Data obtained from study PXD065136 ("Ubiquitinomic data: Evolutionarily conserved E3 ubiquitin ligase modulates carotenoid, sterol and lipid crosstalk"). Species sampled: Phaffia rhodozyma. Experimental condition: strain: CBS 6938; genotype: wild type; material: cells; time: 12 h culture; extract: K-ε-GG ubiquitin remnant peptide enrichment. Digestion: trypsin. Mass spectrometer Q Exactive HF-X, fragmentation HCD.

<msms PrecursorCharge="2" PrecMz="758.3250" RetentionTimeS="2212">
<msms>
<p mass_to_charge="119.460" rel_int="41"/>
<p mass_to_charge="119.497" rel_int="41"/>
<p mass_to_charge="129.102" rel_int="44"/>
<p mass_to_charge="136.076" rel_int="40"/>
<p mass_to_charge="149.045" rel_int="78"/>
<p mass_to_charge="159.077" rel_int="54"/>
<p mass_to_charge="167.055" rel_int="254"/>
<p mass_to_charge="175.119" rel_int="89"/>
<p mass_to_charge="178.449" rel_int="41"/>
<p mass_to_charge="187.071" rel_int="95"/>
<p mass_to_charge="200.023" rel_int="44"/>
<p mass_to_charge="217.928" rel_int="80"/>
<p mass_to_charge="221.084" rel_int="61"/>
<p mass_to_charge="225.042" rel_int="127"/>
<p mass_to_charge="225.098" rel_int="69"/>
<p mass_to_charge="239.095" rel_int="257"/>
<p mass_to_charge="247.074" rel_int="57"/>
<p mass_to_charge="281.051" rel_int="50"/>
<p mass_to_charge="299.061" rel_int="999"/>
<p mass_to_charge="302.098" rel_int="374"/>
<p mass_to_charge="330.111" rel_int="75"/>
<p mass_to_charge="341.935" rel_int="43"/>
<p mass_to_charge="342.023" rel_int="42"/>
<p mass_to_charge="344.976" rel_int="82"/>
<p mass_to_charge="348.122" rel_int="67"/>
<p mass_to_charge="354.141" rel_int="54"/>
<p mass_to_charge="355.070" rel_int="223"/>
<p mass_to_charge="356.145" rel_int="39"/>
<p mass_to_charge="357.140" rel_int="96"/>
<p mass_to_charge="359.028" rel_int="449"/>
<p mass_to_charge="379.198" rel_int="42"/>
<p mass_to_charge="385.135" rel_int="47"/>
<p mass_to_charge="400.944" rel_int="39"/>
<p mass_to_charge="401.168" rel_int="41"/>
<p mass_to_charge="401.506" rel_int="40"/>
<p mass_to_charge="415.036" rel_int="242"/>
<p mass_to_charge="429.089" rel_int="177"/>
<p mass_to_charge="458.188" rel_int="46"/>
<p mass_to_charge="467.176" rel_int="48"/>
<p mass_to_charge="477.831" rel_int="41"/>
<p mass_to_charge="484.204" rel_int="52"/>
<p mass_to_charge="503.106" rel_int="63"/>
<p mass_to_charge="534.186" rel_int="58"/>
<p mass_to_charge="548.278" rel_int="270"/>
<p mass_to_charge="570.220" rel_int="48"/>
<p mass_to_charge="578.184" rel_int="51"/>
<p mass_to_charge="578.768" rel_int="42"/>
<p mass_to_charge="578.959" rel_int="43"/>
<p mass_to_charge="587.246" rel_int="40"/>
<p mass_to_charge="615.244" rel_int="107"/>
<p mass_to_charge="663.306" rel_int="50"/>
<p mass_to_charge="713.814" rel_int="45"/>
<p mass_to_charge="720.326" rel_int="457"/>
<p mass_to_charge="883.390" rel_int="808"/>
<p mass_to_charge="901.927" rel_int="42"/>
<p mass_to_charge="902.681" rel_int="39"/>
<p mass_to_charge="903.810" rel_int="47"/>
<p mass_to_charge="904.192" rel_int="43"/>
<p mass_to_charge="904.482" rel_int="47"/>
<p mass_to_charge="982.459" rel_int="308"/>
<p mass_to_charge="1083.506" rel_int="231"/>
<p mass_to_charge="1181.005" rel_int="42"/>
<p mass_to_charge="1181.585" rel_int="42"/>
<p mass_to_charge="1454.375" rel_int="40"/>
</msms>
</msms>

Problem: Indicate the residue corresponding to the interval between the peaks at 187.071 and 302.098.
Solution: The difference is 115.027, which corresponds to aspartate (D), residue mass 115.027.

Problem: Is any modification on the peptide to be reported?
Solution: No, there is none to report.

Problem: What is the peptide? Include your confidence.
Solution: GEDMTVYGDGSQTR
Certainty: 99%

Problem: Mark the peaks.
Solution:
  136.08 immonium Y
  159.08 a2
  175.12 y1
  187.07 b2
  302.10 b3
  330.11 internal-DMT-H2O
  348.12 internal-DMT
  534.19 b5
  548.28 y5
  615.24 b6-H2O
  663.31 y6
  720.33 y7
  883.39 y8
  982.46 y9
  1083.51 y10

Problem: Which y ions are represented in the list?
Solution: y1, y5, y6, y7, y8, y9 and y10.

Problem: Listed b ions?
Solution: b2, b3 and b5.

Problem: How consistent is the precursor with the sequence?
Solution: The theoretical m/z is 758.3226, which gives an error of +3.1 ppm.

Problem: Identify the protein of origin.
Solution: UDP-glucuronate decarboxylase (A0A0F7SHV6), residues 284 to 297.